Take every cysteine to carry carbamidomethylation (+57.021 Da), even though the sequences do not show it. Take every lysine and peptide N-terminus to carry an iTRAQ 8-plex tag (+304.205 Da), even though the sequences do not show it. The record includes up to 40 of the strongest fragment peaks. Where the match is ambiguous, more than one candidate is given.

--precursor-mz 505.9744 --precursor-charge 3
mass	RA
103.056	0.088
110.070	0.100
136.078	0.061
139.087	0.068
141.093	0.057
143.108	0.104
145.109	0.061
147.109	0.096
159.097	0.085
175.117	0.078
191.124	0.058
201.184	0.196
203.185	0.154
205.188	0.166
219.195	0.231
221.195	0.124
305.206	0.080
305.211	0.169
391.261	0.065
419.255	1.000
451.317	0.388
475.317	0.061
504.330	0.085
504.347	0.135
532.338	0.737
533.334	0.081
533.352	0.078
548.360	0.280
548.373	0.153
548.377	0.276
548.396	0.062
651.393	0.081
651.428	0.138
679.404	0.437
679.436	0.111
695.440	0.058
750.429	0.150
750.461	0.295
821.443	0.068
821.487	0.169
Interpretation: NLFAAFPK
Estimated probability: 99%
Mods: only the fixed ones; Elemental formula: C59[13C]14H114N16[15N]2O16; Intensity explained: 48%; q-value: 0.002; Neutral mass: 1514.901 Da; Order not fixed by the main ion series: none
Identified fragments:
451.32 y1
548.37 y2
695.44 y3
419.26 b1
532.34 b2
679.40 b3
821.49 b5
391.26 a1
504.35 a2
305.21 cleaved tag

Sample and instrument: Sample organism: Felis catus. The sample: time: 7 days post-infection. Cleaved with trypsin. The mass spectrometer used for acquisition was TripleTOF 5600.